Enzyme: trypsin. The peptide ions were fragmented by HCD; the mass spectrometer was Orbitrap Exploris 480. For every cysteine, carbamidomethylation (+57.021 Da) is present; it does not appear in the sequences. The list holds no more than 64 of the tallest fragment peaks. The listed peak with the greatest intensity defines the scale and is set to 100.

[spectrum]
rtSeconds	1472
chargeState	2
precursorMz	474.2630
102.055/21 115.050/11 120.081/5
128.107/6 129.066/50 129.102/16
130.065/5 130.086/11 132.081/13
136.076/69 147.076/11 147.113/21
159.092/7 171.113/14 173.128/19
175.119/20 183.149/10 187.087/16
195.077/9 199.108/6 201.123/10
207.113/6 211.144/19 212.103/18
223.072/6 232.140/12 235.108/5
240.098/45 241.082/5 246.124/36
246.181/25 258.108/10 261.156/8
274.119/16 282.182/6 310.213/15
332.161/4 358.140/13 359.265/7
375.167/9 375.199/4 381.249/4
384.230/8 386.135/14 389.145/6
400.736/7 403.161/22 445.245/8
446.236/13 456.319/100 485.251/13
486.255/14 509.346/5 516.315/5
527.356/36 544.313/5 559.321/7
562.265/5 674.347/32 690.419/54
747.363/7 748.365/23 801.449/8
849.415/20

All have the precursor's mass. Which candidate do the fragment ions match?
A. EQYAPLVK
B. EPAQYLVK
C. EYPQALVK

Answer: A
Matches (b and y ions) = 7 for A, 3 for B and 3 for C.

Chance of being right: 0.99
Explained peaks: a1 (102.055), y1-H2O (129.102), y1-NH3 (130.086), Imm-Y (136.076), y1 (147.113), int. PL-CO (183.149), int. YA-CO (207.113), int. PL (211.144), int. YA (235.108), b2-H2O (240.098), b2-NH3 (241.082), y2 (246.181), b2 (258.108), int. APL (282.182), int. PLV (310.213), int. YAP (332.161), y3 (359.265), int. APLV (381.249), b3-H2O (403.161), int. YAPL (445.245), y4 (456.319), y5 (527.356), y6 (690.419), y7-NH3 (801.449)